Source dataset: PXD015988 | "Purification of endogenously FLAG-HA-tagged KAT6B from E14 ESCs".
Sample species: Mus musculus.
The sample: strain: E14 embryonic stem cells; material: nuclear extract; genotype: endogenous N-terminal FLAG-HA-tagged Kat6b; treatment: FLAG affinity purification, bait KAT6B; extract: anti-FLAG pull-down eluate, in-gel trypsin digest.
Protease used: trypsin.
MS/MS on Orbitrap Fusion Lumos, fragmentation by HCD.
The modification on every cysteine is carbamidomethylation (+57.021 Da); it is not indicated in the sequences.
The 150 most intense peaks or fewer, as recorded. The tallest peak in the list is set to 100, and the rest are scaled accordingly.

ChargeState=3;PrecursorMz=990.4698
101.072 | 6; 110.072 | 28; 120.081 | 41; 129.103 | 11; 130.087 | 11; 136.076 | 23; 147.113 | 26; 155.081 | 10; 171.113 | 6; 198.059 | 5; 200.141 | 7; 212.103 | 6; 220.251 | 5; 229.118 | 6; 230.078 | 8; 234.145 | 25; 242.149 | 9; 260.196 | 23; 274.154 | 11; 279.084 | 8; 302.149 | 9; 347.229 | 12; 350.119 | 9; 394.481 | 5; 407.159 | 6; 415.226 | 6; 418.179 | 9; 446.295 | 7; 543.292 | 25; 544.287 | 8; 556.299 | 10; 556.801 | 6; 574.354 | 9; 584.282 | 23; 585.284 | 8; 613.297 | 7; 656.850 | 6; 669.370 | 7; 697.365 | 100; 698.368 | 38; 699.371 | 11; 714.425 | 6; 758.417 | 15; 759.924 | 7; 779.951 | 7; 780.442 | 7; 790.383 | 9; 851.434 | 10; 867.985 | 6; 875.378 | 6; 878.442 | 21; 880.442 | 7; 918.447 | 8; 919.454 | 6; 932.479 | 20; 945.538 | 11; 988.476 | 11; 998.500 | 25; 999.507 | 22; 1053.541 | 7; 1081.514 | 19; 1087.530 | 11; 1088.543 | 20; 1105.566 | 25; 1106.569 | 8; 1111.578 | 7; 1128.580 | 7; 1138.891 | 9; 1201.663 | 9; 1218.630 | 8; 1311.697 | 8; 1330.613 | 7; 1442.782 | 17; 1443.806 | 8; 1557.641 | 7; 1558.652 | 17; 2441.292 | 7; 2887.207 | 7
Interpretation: HSSTTVFDLVEEYENICGSQVNILSK (90%)
Mods: only the fixed ones
Elemental formula: C128H201N33O46S
Monoisotopic mass: 2968.4124 Da
Backbone bonds with an ion: 11 of 25
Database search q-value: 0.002
Protein: Nuclear pore complex protein Nup107 (Nup107, Q8BH74)
Residues: 166-191
Organism: Mus musculus
Order not fixed by the main ion series: H1-V6, F7-D8, E11-N15, G18-V21, N22-I23
Ion assignments: 147.11 y1, 234.15 y2, 347.23 y3, 574.35 y5, 945.54 y9, 1105.57 y10, 1218.63 y11, 613.30 b6, 875.38 b8, 988.48 b9, 1087.53 b10, 129.10 y1-H2O, 130.09 y1-NH3, 1088.54 y10-NH3, 544.29 y10-H2O^2, 407.16 internal YEN, 101.07 immonium Q, 110.07 immonium H, 120.08 immonium F, 136.08 immonium Y, 1106.57 y10 isotope